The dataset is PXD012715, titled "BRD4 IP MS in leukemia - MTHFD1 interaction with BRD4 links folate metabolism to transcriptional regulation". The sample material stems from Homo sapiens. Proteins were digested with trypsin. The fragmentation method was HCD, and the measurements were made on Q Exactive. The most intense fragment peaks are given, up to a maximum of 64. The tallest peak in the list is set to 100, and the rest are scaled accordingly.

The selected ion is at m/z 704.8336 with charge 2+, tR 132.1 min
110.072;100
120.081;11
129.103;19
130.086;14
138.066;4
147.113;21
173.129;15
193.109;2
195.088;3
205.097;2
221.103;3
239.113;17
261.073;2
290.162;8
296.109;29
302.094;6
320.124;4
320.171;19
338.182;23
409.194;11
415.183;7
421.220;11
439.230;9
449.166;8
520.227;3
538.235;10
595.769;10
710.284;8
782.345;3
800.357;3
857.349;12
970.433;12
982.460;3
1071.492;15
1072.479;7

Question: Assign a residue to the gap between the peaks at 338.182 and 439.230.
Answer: Here the gap is 101.048, a match for threonine (T) with its residue mass of 101.048.

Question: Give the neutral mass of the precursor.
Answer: The m/z less the proton mass (1.00728), all multiplied by 2, is 1407.653 Da.

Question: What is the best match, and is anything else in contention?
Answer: SLHTLFGDELC(mmts)K (firm, 99%)

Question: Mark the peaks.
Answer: [(110.072, "imm H"), (120.081, "imm F"), (129.103, "y1-H2O"), (130.086, "y1-NH3"), (147.113, "y1"), (173.129, "a2"), (205.097, "int(FG)"), (221.103, "int(HT-H2O)"), (239.113, "int(HT)"), (296.109, "y2"), (320.124, "int(FGD)"), (320.171, "b3-H2O"), (338.182, "b3"), (409.194, "y3"), (415.183, "int(GDEL)"), (421.220, "b4-H2O"), (439.230, "b4"), (449.166, "int(FGDE)"), (520.227, "y4-H2O"), (538.235, "y4"), (595.769, "y10-H2O 2+"), (710.284, "y6"), (857.349, "y7"), (970.433, "y8"), (982.460, "b9-H2O"), (1071.492, "y9")]

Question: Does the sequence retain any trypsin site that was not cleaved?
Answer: Count: 0.

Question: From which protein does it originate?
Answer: Albumin (ALB, P02769, Bos taurus), residues 89 to 100.